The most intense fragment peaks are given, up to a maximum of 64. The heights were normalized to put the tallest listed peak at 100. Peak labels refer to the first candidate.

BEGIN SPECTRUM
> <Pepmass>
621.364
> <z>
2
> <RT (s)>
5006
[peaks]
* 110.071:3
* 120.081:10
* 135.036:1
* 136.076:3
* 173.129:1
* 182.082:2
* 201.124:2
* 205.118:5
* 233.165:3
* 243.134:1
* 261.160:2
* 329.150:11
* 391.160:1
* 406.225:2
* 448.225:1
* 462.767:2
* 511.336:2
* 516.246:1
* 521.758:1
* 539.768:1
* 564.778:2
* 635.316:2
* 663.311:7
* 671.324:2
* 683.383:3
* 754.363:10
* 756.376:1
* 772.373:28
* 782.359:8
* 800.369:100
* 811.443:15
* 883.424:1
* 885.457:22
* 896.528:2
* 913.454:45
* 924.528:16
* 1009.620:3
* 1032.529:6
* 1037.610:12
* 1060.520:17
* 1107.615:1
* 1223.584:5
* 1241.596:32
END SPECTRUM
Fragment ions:
b(8)	924.528
b(7)	811.443
b(9)	1037.610
y(2)	205.118
b(6)	683.383
a(9)	1009.620
a(8)	896.528
b(8)²⁺	462.767
b(7)²⁺	406.225
b(4)	511.336
b(10)-NH3	1107.615
Call: RLIQGDQILSV
Estimated probability: 90%
Other candidates: none close
Chemical formula: C54H96N16O17; Matched intensity: 16%; Bond coverage: 5 of 10; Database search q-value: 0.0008; Protein's organism: Homo sapiens; Measured neutral mass: 1240.713 Da

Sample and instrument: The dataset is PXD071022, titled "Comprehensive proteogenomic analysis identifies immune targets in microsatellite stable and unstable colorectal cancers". The specimen is from Homo sapiens. Sample conditions: material: primary tumor tissue (rectum); clinical group: rectum adenocarcinoma; extract: HLA class I peptides (W6/32 immunoprecipitation). Undigested sample; no protease applied. Acquired on Orbitrap Ascend.